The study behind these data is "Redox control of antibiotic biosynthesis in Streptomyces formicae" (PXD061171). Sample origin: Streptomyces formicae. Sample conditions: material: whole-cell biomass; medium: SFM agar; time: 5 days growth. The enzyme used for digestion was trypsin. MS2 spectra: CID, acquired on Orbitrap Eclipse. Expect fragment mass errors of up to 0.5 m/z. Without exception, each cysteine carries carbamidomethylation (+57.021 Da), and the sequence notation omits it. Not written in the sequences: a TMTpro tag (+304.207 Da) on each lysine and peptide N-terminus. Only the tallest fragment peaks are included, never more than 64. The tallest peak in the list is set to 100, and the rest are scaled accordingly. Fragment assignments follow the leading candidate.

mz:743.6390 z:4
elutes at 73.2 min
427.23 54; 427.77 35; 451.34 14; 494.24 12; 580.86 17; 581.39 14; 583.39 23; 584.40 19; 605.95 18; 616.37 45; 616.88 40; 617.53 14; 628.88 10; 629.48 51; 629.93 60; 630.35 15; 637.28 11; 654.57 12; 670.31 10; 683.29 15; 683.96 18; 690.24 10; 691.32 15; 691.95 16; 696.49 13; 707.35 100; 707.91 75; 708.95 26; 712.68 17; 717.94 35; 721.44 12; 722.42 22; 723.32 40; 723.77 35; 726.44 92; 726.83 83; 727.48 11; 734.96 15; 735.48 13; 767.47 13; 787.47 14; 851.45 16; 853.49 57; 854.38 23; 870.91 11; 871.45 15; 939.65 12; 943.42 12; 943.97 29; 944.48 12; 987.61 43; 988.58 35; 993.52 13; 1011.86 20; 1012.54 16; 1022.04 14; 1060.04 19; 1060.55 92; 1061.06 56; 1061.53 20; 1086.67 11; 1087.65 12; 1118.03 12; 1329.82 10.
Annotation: 583.39 y5 | 696.49 y6 +L | 767.47 y7 +A | 987.61 y9 +GY | 1086.67 y10 +V | 870.91 y16^2 | 1011.86 y19^2 +PIA | 1060.04 y20^2 +P | 707.35 y20^3 | 1118.03 y21^2 +D | 853.49 b6 | 427.23 b6^2 | 580.86 b9^2 +PPI | 616.37 b10^2 +A | 722.42 b12^2 +PD | 943.97 b16^2 | 854.38 b6+i | 988.58 y9+i
Potential peptides: {"AAGPHDPPIAPDEQNAVGYALGHTLR": "very likely, 90%"}
Modifications: only the fixed ones; Molecular formula: C125[13C]7H204N36[15N]2O40; Calculated monoisotopic mass: 2970.5273 Da; Error: -0.1 ppm; Bond coverage: 11 of 25; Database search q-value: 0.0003; From protein: NACHT domain-containing protein (KY5_6371, A0A291QI41); Position in protein: 76-101